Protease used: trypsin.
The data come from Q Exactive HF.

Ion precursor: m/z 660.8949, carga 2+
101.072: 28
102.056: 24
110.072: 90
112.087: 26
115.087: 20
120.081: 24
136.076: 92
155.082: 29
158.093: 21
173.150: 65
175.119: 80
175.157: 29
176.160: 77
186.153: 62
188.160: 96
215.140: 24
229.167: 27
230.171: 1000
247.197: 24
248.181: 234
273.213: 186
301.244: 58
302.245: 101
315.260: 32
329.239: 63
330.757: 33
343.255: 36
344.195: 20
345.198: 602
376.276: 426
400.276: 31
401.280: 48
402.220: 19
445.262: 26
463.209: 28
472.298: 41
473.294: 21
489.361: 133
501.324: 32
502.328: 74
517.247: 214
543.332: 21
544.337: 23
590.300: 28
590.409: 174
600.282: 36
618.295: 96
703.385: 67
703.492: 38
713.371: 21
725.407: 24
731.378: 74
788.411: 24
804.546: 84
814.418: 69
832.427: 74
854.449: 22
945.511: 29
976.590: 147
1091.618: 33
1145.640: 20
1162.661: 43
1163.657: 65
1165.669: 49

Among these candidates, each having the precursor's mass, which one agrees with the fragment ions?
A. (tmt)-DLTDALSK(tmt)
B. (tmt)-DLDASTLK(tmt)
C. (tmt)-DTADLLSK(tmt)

B, (tmt)-DLDASTLK(tmt). Count of matched b and y ions: 4 for A, 8 for B and 4 for C.

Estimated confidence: 85%
Fragment matches:
230.171,intact tag
345.198,b1
376.276,y1
590.409,y3
976.590,y7
489.361,y2
731.378,b5
832.427,b6
814.418,b6-H2O
703.385,a5
945.511,b7
713.371,b5-H2O